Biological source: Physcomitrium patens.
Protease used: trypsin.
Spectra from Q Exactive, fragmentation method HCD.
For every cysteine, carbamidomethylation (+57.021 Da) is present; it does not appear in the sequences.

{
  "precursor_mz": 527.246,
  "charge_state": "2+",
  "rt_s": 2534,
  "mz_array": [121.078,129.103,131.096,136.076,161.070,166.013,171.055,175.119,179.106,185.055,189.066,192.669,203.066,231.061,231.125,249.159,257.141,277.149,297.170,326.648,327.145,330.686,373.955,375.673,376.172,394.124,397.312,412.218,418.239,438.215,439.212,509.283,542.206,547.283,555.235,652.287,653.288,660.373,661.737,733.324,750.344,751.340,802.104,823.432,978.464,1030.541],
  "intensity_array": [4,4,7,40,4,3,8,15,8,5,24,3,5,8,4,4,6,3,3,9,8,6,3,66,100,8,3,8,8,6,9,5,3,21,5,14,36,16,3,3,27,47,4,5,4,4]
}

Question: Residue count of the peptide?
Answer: Residues: 8.

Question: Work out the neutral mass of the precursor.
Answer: From (m/z − 1.00728) × 2 we get 1052.477 Da.

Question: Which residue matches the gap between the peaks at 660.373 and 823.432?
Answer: gap=163.059; residue=tyrosine (Y); residue mass=163.063

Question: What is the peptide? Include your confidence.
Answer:
1. DDYIEKDR, 99%

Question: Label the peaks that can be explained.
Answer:
136.08	imm. Y
175.12	y1
203.07	a2
231.06	b2
330.69	y5^2+
394.12	b3
412.22	y6^2+
418.24	y3
547.28	y4
660.37	y5
823.43	y6

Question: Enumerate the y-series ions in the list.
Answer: y1, y3, y4, y5 and y6.

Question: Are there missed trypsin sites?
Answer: missed=1; after K6.

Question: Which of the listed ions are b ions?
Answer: b2 and b3.